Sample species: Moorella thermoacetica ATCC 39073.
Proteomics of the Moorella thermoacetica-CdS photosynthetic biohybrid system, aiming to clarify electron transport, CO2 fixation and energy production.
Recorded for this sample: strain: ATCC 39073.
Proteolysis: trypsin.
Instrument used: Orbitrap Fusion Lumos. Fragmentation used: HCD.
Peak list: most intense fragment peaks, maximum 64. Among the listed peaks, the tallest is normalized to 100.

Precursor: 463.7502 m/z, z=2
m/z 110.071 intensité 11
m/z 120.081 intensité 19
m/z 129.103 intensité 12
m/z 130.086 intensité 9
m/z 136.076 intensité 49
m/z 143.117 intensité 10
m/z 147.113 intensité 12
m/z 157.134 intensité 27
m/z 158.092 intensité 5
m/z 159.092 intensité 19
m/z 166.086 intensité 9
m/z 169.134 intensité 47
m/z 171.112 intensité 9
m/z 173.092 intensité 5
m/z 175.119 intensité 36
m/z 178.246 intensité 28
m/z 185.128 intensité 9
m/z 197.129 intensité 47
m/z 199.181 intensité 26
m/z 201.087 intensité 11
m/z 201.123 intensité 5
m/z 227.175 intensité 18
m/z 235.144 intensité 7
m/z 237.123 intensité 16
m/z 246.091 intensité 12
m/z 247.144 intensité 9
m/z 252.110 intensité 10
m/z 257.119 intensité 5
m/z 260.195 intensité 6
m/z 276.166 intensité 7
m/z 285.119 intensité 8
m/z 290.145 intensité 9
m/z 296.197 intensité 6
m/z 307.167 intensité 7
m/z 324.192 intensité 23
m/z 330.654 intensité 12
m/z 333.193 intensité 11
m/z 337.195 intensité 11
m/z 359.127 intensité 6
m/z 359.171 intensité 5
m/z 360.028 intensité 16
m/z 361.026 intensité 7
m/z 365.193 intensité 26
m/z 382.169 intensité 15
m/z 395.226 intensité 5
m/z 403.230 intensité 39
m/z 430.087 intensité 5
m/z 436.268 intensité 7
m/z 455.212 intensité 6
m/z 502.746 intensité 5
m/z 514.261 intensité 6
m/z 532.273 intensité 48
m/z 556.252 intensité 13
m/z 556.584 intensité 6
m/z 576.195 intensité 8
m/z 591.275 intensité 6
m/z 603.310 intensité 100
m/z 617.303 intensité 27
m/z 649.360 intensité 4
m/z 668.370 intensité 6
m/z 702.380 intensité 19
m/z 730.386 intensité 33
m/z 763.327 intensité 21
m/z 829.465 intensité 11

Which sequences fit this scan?
[Gln->pyro-Glu]-QIVAELDR
Est. probability: 0.99
Lower-ranked matches: none found

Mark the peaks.
158.092: y1-NH3 | 175.119: y1 | 197.129: a2 | 290.145: y2 | 296.197: a3 | 307.167: b3-NH3 | 324.192: b3 | 395.226: b4 | 403.230: y3 | 514.261: y4-H2O | 532.273: y4 | 603.310: y5 | 702.380: y6

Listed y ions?
y1, y2, y3, y4, y5 and y6.

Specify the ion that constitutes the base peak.
The peak at m/z 603.310 belongs to y5, i.e. the last 5 residues (AELDR), charge 1+.

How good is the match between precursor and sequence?
That is an error of -1.1 ppm, since the calculated m/z is 463.7507.